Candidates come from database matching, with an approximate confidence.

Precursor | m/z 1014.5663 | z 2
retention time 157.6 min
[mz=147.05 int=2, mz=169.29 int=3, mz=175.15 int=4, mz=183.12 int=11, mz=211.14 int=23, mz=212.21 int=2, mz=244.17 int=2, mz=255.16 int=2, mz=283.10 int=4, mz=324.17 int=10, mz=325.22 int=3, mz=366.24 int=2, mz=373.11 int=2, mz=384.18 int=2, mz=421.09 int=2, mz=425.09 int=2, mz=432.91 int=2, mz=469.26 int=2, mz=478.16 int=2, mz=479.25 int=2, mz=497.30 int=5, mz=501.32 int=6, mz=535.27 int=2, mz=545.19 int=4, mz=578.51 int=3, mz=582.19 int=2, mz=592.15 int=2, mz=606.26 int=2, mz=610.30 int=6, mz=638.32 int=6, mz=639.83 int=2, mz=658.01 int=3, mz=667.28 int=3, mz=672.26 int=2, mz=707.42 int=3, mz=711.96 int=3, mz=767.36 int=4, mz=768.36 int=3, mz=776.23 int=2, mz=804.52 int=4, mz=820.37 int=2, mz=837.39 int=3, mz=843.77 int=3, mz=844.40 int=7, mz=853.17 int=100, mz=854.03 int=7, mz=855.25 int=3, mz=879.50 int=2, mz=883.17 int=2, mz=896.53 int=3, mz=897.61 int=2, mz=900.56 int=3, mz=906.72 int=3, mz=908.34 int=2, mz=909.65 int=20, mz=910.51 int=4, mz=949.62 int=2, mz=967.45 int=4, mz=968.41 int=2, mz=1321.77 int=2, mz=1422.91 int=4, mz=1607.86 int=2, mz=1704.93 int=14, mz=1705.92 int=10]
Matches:
#1 PLLPGGATLLQAEEHGGLVR [confident, 99%]
Elemental formula: C90H150N26O27 | Theoretical neutral mass: 2027.1164 Da | Mass error: +0.8 ppm | Intensity explained: 68% | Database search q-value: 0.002 | Measured neutral mass: 2027.118 Da | Order not fixed by the main ion series: P1-L2, G5-A7, L9-Q11, G16-V19
Peak assignments:
y1	175.15
a2	183.12
b2	211.14
b3	324.17
y5	501.32
b7	606.26
y6	638.32
b8	707.42
y13(2+)	711.96
y7	767.36
y16(2+)	804.52
y17(2+)	853.17
y8-NH3	879.50
y8	896.53
y18-H2O(2+)	900.56
y18(2+)	909.65
y9-H2O	949.62
y9	967.45
y9 isotope	968.41
y13	1422.91
y16	1607.86
y17	1704.93
y17 isotope	1705.92

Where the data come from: The protease here was trypsin. The fragments were produced by HCD. Fragment masses are of low resolution, good to about 0.5 m/z.